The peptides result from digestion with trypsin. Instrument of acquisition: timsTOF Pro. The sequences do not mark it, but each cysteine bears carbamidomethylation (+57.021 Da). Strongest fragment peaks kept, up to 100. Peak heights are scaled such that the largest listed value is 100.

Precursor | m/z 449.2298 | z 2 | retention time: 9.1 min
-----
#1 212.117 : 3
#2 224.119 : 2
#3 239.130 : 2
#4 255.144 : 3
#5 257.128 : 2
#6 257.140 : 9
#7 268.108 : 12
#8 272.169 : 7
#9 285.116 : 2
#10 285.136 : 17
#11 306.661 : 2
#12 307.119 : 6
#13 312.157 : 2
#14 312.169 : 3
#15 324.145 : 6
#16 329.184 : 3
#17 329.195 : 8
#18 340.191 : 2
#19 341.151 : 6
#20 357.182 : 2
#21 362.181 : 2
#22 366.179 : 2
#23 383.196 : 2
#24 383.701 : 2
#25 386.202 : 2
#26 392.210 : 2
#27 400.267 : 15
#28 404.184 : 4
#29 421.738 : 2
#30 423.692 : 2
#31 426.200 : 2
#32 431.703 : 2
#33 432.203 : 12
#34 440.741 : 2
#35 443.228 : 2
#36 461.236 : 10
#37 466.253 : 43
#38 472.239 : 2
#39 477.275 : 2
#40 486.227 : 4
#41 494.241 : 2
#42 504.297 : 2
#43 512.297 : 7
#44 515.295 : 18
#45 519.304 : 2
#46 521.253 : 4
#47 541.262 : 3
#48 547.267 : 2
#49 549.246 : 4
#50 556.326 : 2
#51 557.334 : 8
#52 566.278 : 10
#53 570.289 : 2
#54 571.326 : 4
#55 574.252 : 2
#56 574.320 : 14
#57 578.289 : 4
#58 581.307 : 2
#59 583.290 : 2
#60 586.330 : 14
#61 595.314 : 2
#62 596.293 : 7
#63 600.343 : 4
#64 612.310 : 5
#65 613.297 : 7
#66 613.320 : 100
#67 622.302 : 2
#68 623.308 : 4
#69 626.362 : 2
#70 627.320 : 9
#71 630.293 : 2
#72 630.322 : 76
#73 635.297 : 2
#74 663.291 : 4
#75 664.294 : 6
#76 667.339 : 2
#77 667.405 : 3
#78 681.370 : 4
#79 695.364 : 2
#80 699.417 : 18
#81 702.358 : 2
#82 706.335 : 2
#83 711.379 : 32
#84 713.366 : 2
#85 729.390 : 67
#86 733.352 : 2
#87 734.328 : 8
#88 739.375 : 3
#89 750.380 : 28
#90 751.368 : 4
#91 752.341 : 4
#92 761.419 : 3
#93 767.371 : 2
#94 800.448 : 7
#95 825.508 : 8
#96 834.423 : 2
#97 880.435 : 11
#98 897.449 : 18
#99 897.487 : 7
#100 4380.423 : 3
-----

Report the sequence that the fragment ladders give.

Neutral mass 896.445 Da (precursor m/z 449.2298, 2+).

y series | from C-terminus | start H2O + H+ (19.018):
y2 272.169: +253.151 = possibly P + R
y3 329.195: +57.026 = G
y4 466.253: +137.058 = H
y5 613.320: +147.067 = F
y6 750.380: +137.060 = H
End of the y ladder to MH+: 147.07 = F

With a proton (1.007) as the starting point, the b ladder from the N-terminus reads:
b2 285.136: +284.129 = possibly F + H
b3 432.203: +147.067 = F

Sequence with mass gaps: FHFHG{253.151}.

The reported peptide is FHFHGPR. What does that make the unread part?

253.151 = PR (calculated 253.154)
Its calculated mass is 896.441 Da, and the precursor gives 896.445.

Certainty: 98%
Peaks accounted for: y(5) at 613.320; y(4) at 466.253; y(6) at 750.380; prec at 897.449; b(2) at 285.136; b(3) at 432.203; a(2) at 257.140; y(3) at 329.195; y(5)-NH3 at 596.293; y(2) at 272.169; y(3)-NH3 at 312.169; y(2)-NH3 at 255.144; y(6)-NH3 at 733.352